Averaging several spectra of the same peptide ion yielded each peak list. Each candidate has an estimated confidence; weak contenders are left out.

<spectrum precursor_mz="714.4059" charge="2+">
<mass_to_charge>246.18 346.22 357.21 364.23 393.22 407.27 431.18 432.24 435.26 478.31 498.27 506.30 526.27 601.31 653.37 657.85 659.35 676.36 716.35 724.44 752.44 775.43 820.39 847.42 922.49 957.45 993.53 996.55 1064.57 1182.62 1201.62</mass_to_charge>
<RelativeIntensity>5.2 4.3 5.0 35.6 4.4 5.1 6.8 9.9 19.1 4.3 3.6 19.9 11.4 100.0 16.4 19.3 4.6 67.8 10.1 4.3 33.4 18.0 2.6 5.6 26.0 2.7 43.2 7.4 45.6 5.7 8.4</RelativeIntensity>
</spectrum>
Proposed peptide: ILHAAFVPFGEVK
Match probability: 0.99
Modifications: none
Bond coverage: 9 of 12
What each peak is: {"y2": 246.18, "b3-H2O": 346.22, "y3-H2O": 357.21, "b3": 364.23, "int. LHAA": 393.22, "a4": 407.27, "int. PFGE": 431.18, "y4": 432.24, "b4": 435.26, "a5": 478.31, "b5": 506.30, "y11++": 601.31, "b6": 653.37, "y12++": 657.85, "y6": 676.36, "a7": 724.44, "b7": 752.44, "y7": 775.43, "y8": 922.49, "y9": 993.53, "b9": 996.55, "y10": 1064.57, "b11": 1182.62, "y11": 1201.62}

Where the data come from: Species: Zea mays. Note that fragmentation was by CID.